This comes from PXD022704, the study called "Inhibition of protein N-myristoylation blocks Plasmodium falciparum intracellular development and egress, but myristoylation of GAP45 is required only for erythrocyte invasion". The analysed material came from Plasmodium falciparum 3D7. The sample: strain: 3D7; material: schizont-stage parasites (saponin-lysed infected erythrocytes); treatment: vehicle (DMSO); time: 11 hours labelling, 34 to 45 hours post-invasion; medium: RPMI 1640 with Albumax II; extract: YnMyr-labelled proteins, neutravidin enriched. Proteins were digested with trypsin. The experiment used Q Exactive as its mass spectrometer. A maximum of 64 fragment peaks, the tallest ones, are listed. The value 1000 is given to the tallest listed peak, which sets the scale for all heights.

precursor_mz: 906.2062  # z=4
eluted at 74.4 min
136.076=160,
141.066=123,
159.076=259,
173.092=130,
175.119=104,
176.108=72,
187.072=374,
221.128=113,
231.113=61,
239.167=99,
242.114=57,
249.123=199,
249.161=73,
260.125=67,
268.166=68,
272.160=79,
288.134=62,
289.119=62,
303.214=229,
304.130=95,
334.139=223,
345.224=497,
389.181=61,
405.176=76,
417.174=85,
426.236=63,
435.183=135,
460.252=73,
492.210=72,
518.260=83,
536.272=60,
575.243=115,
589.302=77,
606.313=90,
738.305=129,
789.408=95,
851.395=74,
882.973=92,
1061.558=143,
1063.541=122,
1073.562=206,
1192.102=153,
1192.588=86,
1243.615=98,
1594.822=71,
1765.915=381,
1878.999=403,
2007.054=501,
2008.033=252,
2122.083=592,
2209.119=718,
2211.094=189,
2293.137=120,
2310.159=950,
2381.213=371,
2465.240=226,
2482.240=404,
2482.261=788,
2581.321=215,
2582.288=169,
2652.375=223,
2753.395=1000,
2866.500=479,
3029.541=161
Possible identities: no peptide assigned